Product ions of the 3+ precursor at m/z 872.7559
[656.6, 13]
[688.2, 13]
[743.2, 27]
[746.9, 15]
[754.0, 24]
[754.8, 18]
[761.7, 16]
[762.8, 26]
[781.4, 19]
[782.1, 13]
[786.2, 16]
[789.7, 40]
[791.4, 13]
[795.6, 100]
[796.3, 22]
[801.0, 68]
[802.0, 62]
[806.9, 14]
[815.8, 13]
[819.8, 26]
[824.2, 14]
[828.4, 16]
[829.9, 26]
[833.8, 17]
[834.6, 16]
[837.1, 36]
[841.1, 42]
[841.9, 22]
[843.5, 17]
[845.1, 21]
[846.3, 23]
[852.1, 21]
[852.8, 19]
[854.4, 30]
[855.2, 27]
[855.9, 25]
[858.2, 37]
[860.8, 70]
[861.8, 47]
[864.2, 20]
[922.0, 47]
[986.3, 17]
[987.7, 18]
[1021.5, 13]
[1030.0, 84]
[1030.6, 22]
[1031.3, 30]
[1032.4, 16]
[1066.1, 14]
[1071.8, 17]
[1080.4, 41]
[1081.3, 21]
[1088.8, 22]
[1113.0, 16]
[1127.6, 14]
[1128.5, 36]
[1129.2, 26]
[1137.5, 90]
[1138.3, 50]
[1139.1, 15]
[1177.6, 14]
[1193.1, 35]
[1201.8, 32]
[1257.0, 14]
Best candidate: DVQNTSEELDGVEEKEELPASAVK (good, 90%)
Formula: C109H178N28O46
Error: +0.3 ppm
Order not fixed by the main ion series: D1-V2, S6-E7, E8-L9, D10-K24
Peak assignments:
ion	m/z
y15++	801.0
y17++	922.0
y19++	1030.0
y20++	1080.4
y21++	1137.5
y22++	1201.8

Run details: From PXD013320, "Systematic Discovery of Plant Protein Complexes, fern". Species of origin: Ceratopteris richardii. Frozen fronds powdered, extracted in Tris/NaCl/NP40 buffer, fractionated by SEC (BioSep SEC-s4000), SP3 bead digestion with trypsin, C18 desalting, Orbitrap Fusion data-dependent CID, 75 min gradient. Sample details: run type: fraction series; material: frond extract; extract: native extract, size exclusion chromatography. Proteins were subjected to digestion with trypsin. Recorded on Orbitrap Fusion. The fragment scans are low resolution (about ±0.5 m/z).